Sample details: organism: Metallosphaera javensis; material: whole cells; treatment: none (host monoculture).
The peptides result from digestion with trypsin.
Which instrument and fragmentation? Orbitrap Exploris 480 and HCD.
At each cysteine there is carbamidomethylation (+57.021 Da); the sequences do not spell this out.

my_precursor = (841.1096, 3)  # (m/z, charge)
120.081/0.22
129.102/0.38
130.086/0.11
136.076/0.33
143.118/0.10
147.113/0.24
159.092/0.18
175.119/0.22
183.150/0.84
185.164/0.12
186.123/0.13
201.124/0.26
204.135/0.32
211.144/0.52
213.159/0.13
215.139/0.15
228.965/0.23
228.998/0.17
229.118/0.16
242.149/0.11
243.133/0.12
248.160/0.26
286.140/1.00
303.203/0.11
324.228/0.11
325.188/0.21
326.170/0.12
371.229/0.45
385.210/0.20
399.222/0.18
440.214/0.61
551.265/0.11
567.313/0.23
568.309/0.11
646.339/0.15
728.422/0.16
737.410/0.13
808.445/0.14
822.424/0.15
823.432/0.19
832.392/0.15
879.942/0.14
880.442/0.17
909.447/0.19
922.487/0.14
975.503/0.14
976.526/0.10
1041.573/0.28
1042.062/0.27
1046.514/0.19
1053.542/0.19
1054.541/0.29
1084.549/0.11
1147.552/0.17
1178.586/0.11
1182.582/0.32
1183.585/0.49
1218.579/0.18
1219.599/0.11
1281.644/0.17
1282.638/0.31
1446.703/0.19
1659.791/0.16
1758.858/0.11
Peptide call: PINDPLIVNVEVATHSGTITSDTK
Match confidence: 0.99
PTMs: none
Formula: C109H181N29O39
Monoisotopic mass: 2520.3071 Da
Precursor mass error: -0.1 ppm
Share of listed intensity explained: 40%
Bonds covered: 14 of 23
Neutral mass: 2520.307 Da
Stretches of unproven order: P1-I2, P5-I7, N9-V10, E11-V12, G17-I19, T20-D22
Ions assigned: 147.113 y1, 248.160 y2, 551.265 y5, 822.424 y8, 909.447 y9, 1046.514 y10, 1147.552 y11, 1218.579 y12, 1446.703 y14, 1659.791 y16, 1758.858 y17, 879.942 y17²⁺, 1041.573 y20²⁺, 211.144 b2, 325.188 b3, 440.214 b4, 129.102 y1-H2O, 130.086 y1-NH3, 646.339 y6-H2O, 183.150 a2, 324.228 internal PLI, 326.170 internal DPL, 399.222 internal VEVA, 880.442 y17²⁺ iso1